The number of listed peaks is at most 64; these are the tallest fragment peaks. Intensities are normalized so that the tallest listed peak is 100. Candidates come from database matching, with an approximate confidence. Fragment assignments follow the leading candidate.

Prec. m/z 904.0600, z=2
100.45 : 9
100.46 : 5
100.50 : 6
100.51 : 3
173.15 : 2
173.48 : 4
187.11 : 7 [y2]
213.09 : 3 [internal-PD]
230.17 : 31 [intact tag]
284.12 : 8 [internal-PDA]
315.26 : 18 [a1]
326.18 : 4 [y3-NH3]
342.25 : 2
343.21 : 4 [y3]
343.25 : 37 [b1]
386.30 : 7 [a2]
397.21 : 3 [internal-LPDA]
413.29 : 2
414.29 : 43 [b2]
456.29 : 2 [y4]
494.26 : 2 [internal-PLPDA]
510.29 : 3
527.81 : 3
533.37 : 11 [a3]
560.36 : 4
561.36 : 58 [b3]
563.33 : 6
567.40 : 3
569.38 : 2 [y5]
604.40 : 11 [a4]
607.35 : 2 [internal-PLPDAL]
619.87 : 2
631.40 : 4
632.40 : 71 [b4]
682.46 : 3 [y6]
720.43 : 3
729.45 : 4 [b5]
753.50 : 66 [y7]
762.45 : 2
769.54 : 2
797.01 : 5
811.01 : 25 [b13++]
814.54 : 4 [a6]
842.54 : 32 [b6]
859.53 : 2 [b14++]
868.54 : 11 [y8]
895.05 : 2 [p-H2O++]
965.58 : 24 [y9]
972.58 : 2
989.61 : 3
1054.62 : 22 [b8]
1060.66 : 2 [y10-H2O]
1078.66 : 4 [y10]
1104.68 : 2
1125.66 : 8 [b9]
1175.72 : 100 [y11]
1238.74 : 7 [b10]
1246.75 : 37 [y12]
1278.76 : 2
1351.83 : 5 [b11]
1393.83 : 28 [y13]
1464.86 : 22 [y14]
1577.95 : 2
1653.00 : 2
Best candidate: [TMT6plex]-LAFAPLPDALLIRPA, probability 99%
Intensity explained: 90% | Backbone bonds with an ion: 14 of 14 | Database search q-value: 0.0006 | Measured neutral mass: 1806.105 Da | Specificity: one end was not made by the enzyme | Residues the ladder does not order: none

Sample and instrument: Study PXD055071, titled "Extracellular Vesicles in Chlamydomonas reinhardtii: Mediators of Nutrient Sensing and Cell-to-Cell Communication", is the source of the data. In terms of species, the sample is from Chlamydomonas reinhardtii. Sample conditions: material: extracellular vesicles from culture medium. Digestion of the proteins employed trypsin. Instrument: Orbitrap Fusion (fragmentation by HCD).